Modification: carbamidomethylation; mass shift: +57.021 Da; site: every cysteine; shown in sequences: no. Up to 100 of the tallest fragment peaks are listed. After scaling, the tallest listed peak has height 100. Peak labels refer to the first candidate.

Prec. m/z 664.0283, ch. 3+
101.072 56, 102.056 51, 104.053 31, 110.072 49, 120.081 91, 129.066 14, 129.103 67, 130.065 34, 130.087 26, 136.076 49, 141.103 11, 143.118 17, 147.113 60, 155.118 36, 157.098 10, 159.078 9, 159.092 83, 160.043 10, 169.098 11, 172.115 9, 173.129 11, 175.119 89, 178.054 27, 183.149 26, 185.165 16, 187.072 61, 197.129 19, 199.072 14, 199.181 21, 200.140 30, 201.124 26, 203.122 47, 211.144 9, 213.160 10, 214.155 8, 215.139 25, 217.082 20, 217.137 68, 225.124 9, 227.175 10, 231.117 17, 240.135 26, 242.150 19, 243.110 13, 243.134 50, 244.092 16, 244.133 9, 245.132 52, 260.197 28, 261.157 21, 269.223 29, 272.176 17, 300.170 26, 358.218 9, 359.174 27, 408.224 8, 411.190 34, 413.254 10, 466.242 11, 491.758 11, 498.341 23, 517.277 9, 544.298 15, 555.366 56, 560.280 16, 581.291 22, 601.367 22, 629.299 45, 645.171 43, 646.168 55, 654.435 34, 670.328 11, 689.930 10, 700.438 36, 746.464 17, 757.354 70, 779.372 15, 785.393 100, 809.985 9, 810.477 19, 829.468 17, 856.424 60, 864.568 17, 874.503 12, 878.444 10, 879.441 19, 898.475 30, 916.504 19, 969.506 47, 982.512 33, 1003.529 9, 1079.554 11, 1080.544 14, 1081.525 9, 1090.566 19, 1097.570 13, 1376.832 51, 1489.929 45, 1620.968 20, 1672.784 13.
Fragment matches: 147.113 [y1], 260.197 [y2], 601.367 [y5], 700.438 [y6], 829.468 [y7], 916.504 [y8], 1003.529 [y9], 1090.566 [y10], 245.132 [b2], 358.218 [b3], 544.298 [b4], 129.103 [y1-H2O], 130.087 [y1-NH3], 969.506 [b9-H2O], 217.137 [a2], 101.072 [imm(Q)], 102.056 [imm(E)], 104.053 [imm(M)], 159.092 [imm(W)]
Possible identities:
1) MILWLSGVSSSEVNQVLK: 99%
Modified residues: none; Molecular formula: C89H148N22O27S; Calculated monoisotopic mass: 1989.0605 Da; Precursor error: +1.3 ppm; Matched intensity: 26%; Bond coverage: 11 of 17; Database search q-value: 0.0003

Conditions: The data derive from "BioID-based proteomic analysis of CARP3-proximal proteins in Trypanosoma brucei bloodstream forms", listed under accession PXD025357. Origin (species): Trypanosoma brucei. The sample: material: cells; time: bloodstream form. The sample was digested using trypsin. Spectrometer: Q Exactive. Fragment m/z values are singly charged equivalents where a charge could be assigned, and as recorded otherwise.